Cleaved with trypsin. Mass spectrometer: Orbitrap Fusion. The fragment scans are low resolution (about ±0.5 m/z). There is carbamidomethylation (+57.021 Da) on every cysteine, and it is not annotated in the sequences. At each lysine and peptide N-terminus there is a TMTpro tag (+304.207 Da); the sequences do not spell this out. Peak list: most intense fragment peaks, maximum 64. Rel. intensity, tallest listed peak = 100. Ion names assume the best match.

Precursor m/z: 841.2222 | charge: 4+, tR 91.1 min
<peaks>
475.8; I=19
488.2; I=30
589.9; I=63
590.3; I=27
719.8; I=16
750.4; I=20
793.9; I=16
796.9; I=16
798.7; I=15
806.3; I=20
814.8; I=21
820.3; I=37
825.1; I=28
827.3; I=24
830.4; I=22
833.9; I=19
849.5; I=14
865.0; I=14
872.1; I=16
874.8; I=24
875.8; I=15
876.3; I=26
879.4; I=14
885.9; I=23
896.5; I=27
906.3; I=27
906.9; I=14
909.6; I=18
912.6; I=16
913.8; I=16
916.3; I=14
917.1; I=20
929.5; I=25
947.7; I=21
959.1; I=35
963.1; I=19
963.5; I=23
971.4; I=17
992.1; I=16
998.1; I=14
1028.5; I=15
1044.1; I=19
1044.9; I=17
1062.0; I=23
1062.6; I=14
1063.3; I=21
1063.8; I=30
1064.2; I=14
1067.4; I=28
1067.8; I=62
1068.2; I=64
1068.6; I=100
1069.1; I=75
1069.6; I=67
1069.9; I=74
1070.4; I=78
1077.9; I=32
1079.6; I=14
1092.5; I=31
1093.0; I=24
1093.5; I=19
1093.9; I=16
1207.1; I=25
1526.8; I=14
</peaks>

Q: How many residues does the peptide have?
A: The peptide is 21 residues long.

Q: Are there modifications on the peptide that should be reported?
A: No, none.

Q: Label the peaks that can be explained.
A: 475.8 (b3^2), 488.2 (y4), 589.9 (b5^2), 719.8 (y10^2), 876.3 (y13^2), 906.9 (b10^2), 959.1 (b17^3), 963.5 (b11^2), 1063.8 (b4), 1069.1 (b13-18^2), 1077.9 (b13^2), 1092.5 (y16^2), 1207.1 (y18^2)

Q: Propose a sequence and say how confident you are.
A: KNVLDCCISLLTESSLKPTDR
Confidence in the match: near certain

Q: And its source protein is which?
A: Protein-glutamine gamma-glutamyltransferase 4 (TGM4, A0A5F8AHV0), residues 186 to 206 (other genes whose proteins hold it: 1).

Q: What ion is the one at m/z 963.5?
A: m/z 963.5 is assigned as b11^2, that is, the first 11 residues (KNVLDCCISLL), charge 2+.

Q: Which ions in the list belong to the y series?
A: y4, y10, y13, y16 and y18.

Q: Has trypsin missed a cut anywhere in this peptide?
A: The sequence shows 1: after K1.